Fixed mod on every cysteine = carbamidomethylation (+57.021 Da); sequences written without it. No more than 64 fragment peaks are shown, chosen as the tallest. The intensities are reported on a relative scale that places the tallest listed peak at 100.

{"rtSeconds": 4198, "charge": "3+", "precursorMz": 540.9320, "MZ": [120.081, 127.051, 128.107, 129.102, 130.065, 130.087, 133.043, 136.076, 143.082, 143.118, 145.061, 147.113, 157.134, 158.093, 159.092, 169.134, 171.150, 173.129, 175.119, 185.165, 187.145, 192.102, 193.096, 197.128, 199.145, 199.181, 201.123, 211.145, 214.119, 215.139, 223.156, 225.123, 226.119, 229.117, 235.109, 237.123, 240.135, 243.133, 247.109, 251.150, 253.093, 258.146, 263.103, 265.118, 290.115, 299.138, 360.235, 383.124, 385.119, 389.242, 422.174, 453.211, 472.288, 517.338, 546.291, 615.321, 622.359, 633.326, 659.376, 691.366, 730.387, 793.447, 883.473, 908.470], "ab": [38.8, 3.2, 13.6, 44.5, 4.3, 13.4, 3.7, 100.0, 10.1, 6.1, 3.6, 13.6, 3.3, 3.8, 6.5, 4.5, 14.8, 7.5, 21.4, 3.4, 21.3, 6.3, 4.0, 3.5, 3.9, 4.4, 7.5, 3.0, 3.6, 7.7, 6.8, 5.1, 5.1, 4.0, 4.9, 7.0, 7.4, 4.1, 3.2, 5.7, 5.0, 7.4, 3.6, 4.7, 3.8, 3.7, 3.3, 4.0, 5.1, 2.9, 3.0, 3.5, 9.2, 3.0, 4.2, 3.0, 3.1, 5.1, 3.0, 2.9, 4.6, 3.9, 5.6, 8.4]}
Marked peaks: 147.113 [y1 +K], 389.242 [y3 +LE], 517.338 [y4 +K], 793.447 [y6 +FE], 908.470 [y7 +D], 129.102 [y1-H2O], 130.087 [y1-NH3], 258.146 [y2-H2O], 145.061 [a2], 120.081 [F immonium], 136.076 [Y immonium]
Likeliest peptide: DGYYTIDFEKLEK (90%)
Precursor error: +1.4 ppm
Share of listed intensity explained: 44%
Cleavages seen: 5 of 12
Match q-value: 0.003
From protein: cysteine-S-conjugate beta-lyase (TDE_1669, Q73M41)
Location: 146-158
Neutral mass: 1619.774 Da
Residues the ladder does not order: D1-I6, F8-E9, L11-E12

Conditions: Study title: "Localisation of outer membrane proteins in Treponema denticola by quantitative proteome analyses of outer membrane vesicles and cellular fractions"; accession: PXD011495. This sample is of Treponema denticola ATCC 35405 origin. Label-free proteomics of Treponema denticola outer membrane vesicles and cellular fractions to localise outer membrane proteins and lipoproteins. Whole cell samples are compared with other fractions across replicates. Sample conditions: strain: ATCC 35405. Enzyme used for proteolysis: trypsin. Fragmentation was carried out by HCD, with Q Exactive as the instrument.